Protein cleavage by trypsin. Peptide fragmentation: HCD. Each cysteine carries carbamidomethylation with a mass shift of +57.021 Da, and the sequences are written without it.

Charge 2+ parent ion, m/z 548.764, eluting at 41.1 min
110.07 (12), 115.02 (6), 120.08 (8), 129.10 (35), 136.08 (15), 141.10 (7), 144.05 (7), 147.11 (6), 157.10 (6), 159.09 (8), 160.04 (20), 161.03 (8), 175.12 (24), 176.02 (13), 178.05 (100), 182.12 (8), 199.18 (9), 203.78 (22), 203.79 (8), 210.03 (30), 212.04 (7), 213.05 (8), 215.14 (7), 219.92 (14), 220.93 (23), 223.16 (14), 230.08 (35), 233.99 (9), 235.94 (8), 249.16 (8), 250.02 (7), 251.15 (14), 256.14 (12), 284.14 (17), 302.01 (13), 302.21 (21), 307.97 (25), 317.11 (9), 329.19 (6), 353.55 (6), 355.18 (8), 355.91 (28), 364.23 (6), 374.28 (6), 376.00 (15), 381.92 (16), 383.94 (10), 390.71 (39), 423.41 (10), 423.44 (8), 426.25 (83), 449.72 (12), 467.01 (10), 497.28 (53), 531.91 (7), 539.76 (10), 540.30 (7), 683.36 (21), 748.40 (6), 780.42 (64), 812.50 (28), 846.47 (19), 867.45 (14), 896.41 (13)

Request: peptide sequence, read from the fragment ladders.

Precursor m/z 548.764, charge 2+, neutral mass 1095.513 Da.

Beginning at water plus a proton (19.018), read the y ions from the C-terminus:
y1 175.12: +156.10 = R
y3 329.19: +154.07 = maybe G + P; order not shown
y4 426.25: +97.06 = P
y5 497.28: +71.03 = A
y6 683.36: +186.08 = W
y7 780.42: +97.06 = P
y8 867.45: +87.03 = S
How far from the last y ion to MH+? 229.07 = maybe D + N; order not shown

b series, read from the N-terminus, starting from a proton (1.007):
b2 230.08: +229.07 = maybe D + N; order not shown
b3 317.11: +87.03 = S

These singly charged ions give only part of the sequence: [229.07 Da]SPWAP[154.07 Da]R.

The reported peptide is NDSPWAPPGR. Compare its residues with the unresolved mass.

Gap 229.07 -> ND (229.070)
Gap 154.07 -> PG (154.074)
The peptide's calculated mass is 1095.510 Da.

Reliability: very strong, 99%
Assigned peaks:
159.09,immonium W
175.12,y1
213.05,b2-NH3
230.08,b2
317.11,b3
329.19,y3
355.18,int. PWA
390.71,y7 2+
426.25,y4
497.28,y5
539.76,p-H2O 2+
683.36,y6
780.42,y7
867.45,y8